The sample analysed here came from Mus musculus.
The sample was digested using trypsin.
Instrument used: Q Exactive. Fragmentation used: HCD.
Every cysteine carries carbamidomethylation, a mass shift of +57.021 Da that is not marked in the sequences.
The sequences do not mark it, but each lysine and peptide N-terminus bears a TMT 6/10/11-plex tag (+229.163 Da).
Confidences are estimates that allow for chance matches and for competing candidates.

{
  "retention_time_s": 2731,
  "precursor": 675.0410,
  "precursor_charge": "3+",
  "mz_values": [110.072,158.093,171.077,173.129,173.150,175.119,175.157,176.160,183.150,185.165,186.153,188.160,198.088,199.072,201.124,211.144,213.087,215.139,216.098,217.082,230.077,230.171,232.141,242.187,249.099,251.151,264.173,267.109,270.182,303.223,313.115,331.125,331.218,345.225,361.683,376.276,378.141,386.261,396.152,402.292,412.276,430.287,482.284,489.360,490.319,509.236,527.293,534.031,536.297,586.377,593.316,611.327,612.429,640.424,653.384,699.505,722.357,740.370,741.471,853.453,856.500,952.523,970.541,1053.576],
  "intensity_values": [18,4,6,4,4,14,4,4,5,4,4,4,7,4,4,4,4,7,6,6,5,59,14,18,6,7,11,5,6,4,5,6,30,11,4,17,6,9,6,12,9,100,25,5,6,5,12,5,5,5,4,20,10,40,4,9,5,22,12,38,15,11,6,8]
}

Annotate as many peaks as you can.
175.119: y1 +R | 232.141: y2 +G | 345.225: y3 +L | 482.284: y4 +H | 611.327: y5 +E | 740.370: y6 +E | 853.453: y7 +I | 952.523: y8 +V | 1053.576: y9 +T | 527.293: y9++ | 331.218: b1 +T | 430.287: b2 +V | 640.424: b4 +PL | 741.471: b5 +T | 856.500: b6 +D | 970.541: b7 +N | 158.093: y1-NH3 | 593.316: y5-H2O | 722.357: y6-H2O | 361.683: y6-H2O++ | 412.276: b2-H2O | 303.223: a1 | 402.292: a2 | 612.429: a4 | 173.129: int(TV-CO) | 183.150: int(PL-CO) | 198.088: int(NT-H2O) | 199.072: int(TD-H2O) | 201.124: int(TV) | 211.144: int(PL) | 215.139: int(LT) | 216.098: int(NT) | 217.082: int(TD) | 230.077: int(DN) | 249.099: int(EH-H2O) | 251.151: int(HL) | 267.109: int(EH) | 313.115: int(TDN-H2O) | 331.125: int(TDN) | 378.141: int(EEH-H2O) | 396.152: int(EEH) | 509.236: int(IEEH) | 110.072: imm H | 230.171: cleaved tag

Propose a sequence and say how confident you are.
TVPLTDNTVIEEHLGR
Match confidence: confident